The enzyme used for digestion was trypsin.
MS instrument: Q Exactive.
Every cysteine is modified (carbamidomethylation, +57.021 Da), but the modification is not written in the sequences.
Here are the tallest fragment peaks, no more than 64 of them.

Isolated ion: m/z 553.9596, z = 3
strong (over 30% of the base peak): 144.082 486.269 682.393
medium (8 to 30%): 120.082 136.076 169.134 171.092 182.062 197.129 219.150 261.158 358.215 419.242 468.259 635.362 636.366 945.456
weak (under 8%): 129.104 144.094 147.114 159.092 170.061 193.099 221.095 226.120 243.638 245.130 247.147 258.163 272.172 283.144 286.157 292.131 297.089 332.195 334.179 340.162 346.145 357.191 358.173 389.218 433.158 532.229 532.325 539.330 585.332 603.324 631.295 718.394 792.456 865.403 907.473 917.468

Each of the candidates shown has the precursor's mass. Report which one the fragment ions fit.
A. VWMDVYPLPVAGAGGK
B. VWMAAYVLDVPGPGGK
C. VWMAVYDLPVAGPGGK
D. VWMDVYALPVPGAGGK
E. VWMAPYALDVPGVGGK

Option: D; peptide: VWMDVYALPVPGAGGK.

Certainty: 0.99
Fragment matches:
129.104 → y(1)-H2O
136.076 → Y immonium
147.114 → y(1)
159.092 → W immonium
226.120 → int(PGA)
243.638 → y(6) 2+
258.163 → a(2)
261.158 → y(3)
283.144 → int(PGAG)
286.157 → b(2)
332.195 → y(4)
334.179 → int(VYA)
340.162 → int(PGAGG)
346.145 → int(MDV)
389.218 → y(5)
433.158 → int(WMD)
486.269 → y(6)
532.229 → b(4)
585.332 → y(7)
631.295 → b(5)
682.393 → y(8)
865.403 → b(7)